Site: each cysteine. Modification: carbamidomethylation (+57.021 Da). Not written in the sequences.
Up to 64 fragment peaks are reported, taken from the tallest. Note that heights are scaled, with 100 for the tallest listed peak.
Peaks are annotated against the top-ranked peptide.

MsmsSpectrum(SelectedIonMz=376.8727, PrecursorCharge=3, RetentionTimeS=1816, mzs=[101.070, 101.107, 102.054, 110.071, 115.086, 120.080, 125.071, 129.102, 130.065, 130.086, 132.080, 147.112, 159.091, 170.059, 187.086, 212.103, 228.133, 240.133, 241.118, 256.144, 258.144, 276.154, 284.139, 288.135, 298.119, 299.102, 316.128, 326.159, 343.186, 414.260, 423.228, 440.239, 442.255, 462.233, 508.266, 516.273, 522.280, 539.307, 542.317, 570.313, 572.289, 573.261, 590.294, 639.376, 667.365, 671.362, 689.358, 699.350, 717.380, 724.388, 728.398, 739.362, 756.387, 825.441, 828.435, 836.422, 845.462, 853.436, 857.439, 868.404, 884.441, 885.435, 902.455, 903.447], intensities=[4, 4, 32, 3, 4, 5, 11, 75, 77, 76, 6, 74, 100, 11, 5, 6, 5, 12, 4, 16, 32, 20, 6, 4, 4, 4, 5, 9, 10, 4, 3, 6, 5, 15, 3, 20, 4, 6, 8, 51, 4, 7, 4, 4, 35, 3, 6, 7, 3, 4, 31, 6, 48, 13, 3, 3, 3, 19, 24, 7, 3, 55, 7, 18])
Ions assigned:
147.112,y1
276.154,y2
462.233,y3
590.294,y4
689.358,y5
845.462,y6
516.273,y7^2
284.139,b2
440.239,b3
539.307,b4
667.365,b5
853.436,b6
129.102,y1-H2O
130.086,y1-NH3
258.144,y2-H2O
573.261,y4-NH3
828.435,y6-NH3
522.280,b4-NH3
836.422,b6-NH3
256.144,a2
228.133,VQ internal
288.135,WE-CO internal
298.119,WE-H2O internal
316.128,WE internal
343.186,WR internal
442.255,WRV internal
570.313,WRVQ internal
101.070,immonium Q
101.107,immonium K
102.054,immonium E
159.091,immonium W
What it could be:
#1 PWRVQWEK (confidence 99%)
PTMs: none
Theoretical neutral mass: 1127.5876 Da
Mass error: +7.7 ppm
Share of listed intensity explained: 61%
Backbone bonds with an ion: 7 of 7
Protein match: Tissue alpha-L-fucosidase (FUCA1, P04066)
Neutral mass: 1127.596 Da

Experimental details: Taxonomy: Homo sapiens. Digest: trypsin. Fragment ions were generated by HCD.